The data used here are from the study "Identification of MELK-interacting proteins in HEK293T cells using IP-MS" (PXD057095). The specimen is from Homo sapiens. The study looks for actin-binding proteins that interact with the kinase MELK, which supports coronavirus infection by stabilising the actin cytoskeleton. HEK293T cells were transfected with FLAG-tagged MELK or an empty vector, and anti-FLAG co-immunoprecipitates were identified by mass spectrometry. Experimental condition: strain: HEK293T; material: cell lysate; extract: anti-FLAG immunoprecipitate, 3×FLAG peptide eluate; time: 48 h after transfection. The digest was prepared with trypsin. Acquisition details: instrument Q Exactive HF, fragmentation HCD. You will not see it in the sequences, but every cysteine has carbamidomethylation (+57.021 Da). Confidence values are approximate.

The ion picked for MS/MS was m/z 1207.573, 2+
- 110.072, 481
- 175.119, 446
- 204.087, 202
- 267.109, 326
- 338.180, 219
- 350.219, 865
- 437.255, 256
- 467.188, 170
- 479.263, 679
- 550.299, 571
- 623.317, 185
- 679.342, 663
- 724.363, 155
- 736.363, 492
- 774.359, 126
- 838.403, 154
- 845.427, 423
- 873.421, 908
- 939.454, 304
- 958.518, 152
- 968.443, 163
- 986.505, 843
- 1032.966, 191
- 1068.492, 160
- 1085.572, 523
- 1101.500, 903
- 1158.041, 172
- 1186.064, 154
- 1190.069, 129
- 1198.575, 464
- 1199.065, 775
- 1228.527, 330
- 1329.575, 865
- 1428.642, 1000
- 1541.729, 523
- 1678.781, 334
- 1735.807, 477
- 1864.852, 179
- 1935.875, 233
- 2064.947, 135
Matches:
1) VLHEAEGHIVTCETNTGEVYR 99%
Calculated mass: 2413.1332 Da; Backbone bonds with an ion: 19 of 20; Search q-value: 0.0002; From protein: Small nuclear ribonucleoprotein Sm D3 (SNRPD3, P62318); Position in protein: 9-29; Order not shown by the fragments: G17-E18
Assignments:
175.119	y1
338.180	y2
437.255	y3
623.317	y5
724.363	y6
838.403	y7
939.454	y8
1068.492	y9
1228.527	y10
1329.575	y11
1428.642	y12
1541.729	y13
1678.781	y14
1735.807	y15
1864.852	y16
1935.875	y17
968.443	y17^2
2064.947	y18
1032.966	y18^2
1101.500	y19^2
1158.041	y20^2
350.219	b3
479.263	b4
550.299	b5
679.342	b6
736.363	b7
873.421	b8
986.505	b9
1085.572	b10
845.427	a8
1198.575	precursor-18^2
1199.065	precursor-17^2
267.109	internal HE
467.188	internal HEAE
110.072	H immonium